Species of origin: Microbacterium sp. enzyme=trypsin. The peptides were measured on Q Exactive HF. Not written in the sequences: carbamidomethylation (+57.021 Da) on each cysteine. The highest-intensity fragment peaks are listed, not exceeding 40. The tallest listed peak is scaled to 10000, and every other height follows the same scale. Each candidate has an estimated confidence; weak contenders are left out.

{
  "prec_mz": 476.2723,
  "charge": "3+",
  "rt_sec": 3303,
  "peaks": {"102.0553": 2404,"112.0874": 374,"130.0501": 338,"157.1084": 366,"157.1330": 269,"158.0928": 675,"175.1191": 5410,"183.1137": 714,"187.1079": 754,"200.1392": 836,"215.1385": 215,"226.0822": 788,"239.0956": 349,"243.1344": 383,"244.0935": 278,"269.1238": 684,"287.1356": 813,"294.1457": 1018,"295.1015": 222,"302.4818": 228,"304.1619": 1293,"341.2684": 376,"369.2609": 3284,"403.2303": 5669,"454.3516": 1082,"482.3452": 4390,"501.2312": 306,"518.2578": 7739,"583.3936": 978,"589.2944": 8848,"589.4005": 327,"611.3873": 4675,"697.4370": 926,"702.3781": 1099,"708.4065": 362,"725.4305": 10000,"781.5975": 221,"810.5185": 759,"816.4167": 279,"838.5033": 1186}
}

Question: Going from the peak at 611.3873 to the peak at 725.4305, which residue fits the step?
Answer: With a residue mass of 114.0429, asparagine (N) matches the gap of 114.0432.

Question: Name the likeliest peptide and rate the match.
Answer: RLVLENLADVER - 0.99

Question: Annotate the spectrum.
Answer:
175.1191 y1
304.1619 y2
403.2303 y3
518.2578 y4
589.2944 y5
702.3781 y6
816.4167 y7
369.2609 b3
482.3452 b4
611.3873 b5
725.4305 b6
157.1084 y1-H2O
158.0928 y1-NH3
287.1356 y2-NH3
501.2312 y4-NH3
708.4065 b6-NH3
341.2684 a3
454.3516 a4
583.3936 a5
697.4370 a6
215.1385 internal LE-CO
226.0822 internal EN-H2O
243.1344 internal LE
244.0935 internal EN
102.0553 imm. E
112.0874 imm. R-NH3

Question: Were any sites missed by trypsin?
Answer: Cleavage did not occur after R1; the total is 1.

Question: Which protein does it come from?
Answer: Aminopeptidase N (pepN, A0AAJ6ARN3, Microbacterium maritypicum), residues 828 to 839 (shared; other genes: 1).

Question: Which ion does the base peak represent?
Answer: m/z 725.4305, ion b6, the first 6 residues (RLVLEN), charge 1+.